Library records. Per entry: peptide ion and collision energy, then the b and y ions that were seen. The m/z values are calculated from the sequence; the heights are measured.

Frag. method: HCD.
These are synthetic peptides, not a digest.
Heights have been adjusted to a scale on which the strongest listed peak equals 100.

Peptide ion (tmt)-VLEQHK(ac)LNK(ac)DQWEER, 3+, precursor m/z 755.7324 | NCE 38
175.119 38 y1
304.162 42 y2
329.239 32 b1
418.745 24 b5^2+
433.204 13 y3
442.323 30 b2
503.798 57 b6^2+
560.340 10 b7^2+
571.365 75 b3
617.361 7 b8^2+
619.283 15 y4
699.424 100 b4
702.414 7 b9^2+
747.342 46 y5
759.927 10 b10^2+
783.887 3 y11^2+
823.957 2 b11^2+
836.483 39 b5
862.369 22 y6
1006.588 4 b6
1032.474 16 y7
1119.672 2 b7
1146.517 35 y8
1233.715 1 b8
1259.601 37 y9
1403.821 1 b9
1429.707 12 y10

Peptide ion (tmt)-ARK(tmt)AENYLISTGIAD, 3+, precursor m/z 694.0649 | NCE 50
134.045 39 y1
205.082 23 y2
301.207 6 b1
407.787 2 b3^2+
443.305 3 b4^2+
457.308 6 b2
507.827 24 b5^2+
564.848 100 b6^2+
646.380 71 b7^2+
702.922 30 b8^2+
759.464 4 b9^2+
802.980 2 b10^2+
1014.646 2 b5
1128.689 5 b6
1291.752 3 b7
1404.836 2 b8

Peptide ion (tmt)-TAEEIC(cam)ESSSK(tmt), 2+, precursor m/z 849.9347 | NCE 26
331.218 50 b1
376.276 46 y1
402.255 38 b2
463.308 31 y2
531.298 77 b3
550.340 29 y3
637.372 100 y4
660.340 67 b4
766.414 28 y5
773.424 60 b5
926.445 83 y6
933.455 23 b6
1039.529 72 y7
1062.497 53 b7
1149.530 23 b8
1168.572 64 y8
1236.562 17 b9
1297.614 29 y9
1368.651 44 y10

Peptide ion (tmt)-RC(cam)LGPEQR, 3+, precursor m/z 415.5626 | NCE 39
175.119 60 y1
193.639 13 b1^2+
265.140 23 y4^2+
273.655 17 b2^2+
293.651 3 y5^2+
303.178 61 y2
350.193 5 y6^2+
358.707 54 b4^2+
386.271 11 b1
407.234 11 b5^2+
432.220 21 y3
471.755 57 b6^2+
529.273 100 y4
535.784 12 b7^2+
586.294 54 y5
699.378 33 y6
716.407 7 b4
859.409 7 y7

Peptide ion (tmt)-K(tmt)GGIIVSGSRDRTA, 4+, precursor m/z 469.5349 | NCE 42
191.103 3 y2
294.218 4 b1^2+
322.728 3 b2^2+
347.204 18 y3
351.239 50 b3^2+
381.696 3 y7^2+
407.781 100 b4^2+
425.212 2 y8^2+
462.231 7 y4
464.323 50 b5^2+
471.970 2 b10^3+
474.746 4 y9^2+
510.312 7 b11^3+
513.857 7 b6^2+
531.289 5 y10^2+
557.373 3 b7^2+
585.884 2 b8^2+
644.852 6 y13^2+
701.471 1 b3
814.555 3 b4
849.417 1 y8

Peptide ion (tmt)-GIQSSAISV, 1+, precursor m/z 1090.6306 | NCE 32
205.118 1 y2
287.192 14 b1
400.276 36 b2
528.334 43 b3
615.366 29 b4
702.398 51 b5
773.435 100 b6
886.520 71 b7
973.552 26 b8

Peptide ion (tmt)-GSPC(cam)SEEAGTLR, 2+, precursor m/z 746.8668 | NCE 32
175.119 78 y1
287.192 33 b1
288.203 11 y2
374.224 100 b2
389.251 3 y3
446.272 10 y4
471.276 2 b3
517.309 83 y5
560.259 10 y10^2+
603.775 5 y11^2+
631.307 20 b4
646.352 39 y6
718.339 17 b5
775.394 8 y7
847.382 43 b6
862.427 15 y8
976.424 62 b7
1022.457 7 y9
1047.461 23 b8
1104.483 15 b9
1119.510 75 y10
1205.531 24 b10
1206.542 27 y11
1318.615 24 b11

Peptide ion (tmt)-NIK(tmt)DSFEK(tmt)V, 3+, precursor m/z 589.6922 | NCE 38
118.086 2 y1
344.213 21 b1
407.781 7 b3^2+
457.297 9 b2
465.295 100 b4^2+
475.344 20 y2
508.811 14 b5^2+
582.345 6 b6^2+
604.387 10 y3
646.866 16 b7^2+
655.890 13 y7^2+
712.432 10 y8^2+
751.455 6 y4
825.495 6 b8^2+
838.487 34 y5
929.582 6 b4
953.514 8 y6
1292.725 2 b7

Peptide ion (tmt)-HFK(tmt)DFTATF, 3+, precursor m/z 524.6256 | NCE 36
166.086 39 y1
184.118 2 b1^2+
267.134 20 y2
367.229 18 b1
436.281 15 b3^2+
493.795 100 b4^2+
514.298 4 b2
567.329 41 b5^2+
617.853 63 b6^2+
653.371 32 b7^2+
703.895 4 b8^2+
1058.572 2 y7

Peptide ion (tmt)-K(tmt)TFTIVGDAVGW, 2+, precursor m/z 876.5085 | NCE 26
205.097 2 y1
262.119 5 y2
361.187 2 y3
574.876 13 b6^2+
587.428 2 b1
603.387 3 b7^2+
604.273 2 y6
660.900 46 b8^2+
696.419 84 b9^2+
703.341 2 y7
745.953 100 b10^2+
774.464 47 b11^2+
835.544 1 b3
936.592 3 b4
1049.676 6 b5
1148.744 8 b6
1205.766 2 b7
1320.793 6 b8
1391.830 7 b9
1490.898 3 b10
1547.920 2 b11